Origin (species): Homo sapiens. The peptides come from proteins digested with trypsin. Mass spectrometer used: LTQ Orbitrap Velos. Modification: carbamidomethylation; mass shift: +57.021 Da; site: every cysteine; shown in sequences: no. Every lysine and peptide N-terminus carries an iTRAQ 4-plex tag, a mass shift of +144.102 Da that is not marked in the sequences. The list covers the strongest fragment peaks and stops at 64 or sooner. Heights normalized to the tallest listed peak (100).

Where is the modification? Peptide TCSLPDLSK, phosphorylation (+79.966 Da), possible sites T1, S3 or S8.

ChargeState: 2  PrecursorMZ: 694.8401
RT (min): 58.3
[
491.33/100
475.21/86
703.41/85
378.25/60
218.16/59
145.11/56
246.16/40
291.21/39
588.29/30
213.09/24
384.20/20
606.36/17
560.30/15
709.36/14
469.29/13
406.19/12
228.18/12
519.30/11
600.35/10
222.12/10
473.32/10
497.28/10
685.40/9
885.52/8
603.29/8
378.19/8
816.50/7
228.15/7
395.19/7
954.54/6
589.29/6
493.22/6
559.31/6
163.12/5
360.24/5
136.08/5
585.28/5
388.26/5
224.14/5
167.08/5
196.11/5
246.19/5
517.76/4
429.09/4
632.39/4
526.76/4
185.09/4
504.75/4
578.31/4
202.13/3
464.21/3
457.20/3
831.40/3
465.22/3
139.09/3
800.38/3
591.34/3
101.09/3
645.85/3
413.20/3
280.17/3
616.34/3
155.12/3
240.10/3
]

Ion(s) b1 at 246.16 and b2 at 406.19: match for S3, no match for T1. ion(s): y2 at 378.25, y3 at 491.33 and y5 at 703.41 | fits: S3 | does not fit: S8. With the modification at S3, the peptide reads TCS(+79.97)LPDLSK.

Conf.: firm
Fragment ions:
145.11	tag ion
185.09	int PD-CO
213.09	int PD
218.16	a1
246.16	b1
291.21	y1
360.24	y2-H2O
378.19	a2
378.25	y2
406.19	b2
413.20	int PDLS
473.32	y3-H2O
475.21	b3-H3PO4
491.33	y3
588.29	b4-H3PO4
606.36	y4
645.85	prec-H3PO4²⁺
685.40	y5-H2O
703.41	y5
800.38	b6-H3PO4
816.50	y6
885.52	y7-H3PO4